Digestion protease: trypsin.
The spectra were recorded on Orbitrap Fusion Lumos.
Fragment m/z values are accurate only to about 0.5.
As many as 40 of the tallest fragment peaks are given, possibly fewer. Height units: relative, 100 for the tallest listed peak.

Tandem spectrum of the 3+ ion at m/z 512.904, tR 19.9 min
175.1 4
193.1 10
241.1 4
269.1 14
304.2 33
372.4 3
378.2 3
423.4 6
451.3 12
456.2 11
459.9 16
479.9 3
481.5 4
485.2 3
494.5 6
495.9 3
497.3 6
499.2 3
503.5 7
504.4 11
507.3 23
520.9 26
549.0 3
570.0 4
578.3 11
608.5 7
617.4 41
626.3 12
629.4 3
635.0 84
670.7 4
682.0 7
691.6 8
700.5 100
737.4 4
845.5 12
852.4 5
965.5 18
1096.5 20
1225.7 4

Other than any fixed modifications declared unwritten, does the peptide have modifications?
No modifications to list.

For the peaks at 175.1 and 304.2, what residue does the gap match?
The step is 129.1; glutamate (E) has residue mass 129.0 and matches it.

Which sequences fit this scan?
- HMLDEGHAARDER [very strong, 99%]

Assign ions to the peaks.
175.1 [y1+]; 241.1 [a2+]; 269.1 [b2+]; 304.2 [y2+]; 456.2 [y8++]; 497.3 [b4+]; 507.3 [precursor-H2O+++]; 520.9 [y9++]; 578.3 [y10++]; 617.4 [b11++]; 626.3 [b5+]; 629.4 [y5-NH3+]; 635.0 [y11++]; 682.0 [b12++]; 691.6 [y12-H2O++]; 700.5 [y12++]

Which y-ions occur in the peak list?
y1, y2, y8, y9, y10, y11 and y12.

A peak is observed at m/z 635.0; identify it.
At m/z 635.0 the ion is y11++, which denotes the last 11 residues (LDEGHAARDER), charge 2+.

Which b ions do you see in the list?
b2, b4, b5, b11 and b12.